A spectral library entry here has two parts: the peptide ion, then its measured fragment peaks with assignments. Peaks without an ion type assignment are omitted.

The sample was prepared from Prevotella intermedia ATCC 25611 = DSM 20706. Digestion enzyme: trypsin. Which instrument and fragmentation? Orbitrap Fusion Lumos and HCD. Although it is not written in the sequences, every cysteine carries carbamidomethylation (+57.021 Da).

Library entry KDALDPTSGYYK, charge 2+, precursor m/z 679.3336
1229.57 : 0.31 <y11>
1211.56 : 0.13 <b11>
1114.54 : 0.18 <y10>
1048.48 : 0.14 <b10>
1043.50 : 0.09 <y9>
930.42 : 0.29 <y8>
885.43 : 0.07 <b9>
815.39 : 1.00 <y7>
797.38 : 0.12 <y7-H2O>
617.29 : 0.10 <y5>
543.28 : 0.29 <b5>
428.25 : 0.08 <b4>
408.20 : 0.07 <y7 2+>
326.17 : 0.20 <int LDP>
315.17 : 0.10 <b3>
310.18 : 0.26 <y2>
244.13 : 0.21 <b2>
227.10 : 0.15 <b2-NH3>
226.12 : 0.16 <b2-H2O>
199.11 : 0.12 <int PT>
181.10 : 0.06 <int PT-H2O>
147.11 : 0.22 <y1>
136.08 : 0.40 <imm Y>
130.09 : 0.13 <y1-NH3>
129.10 : 0.69 <y1-H2O>
Est. probability: 99%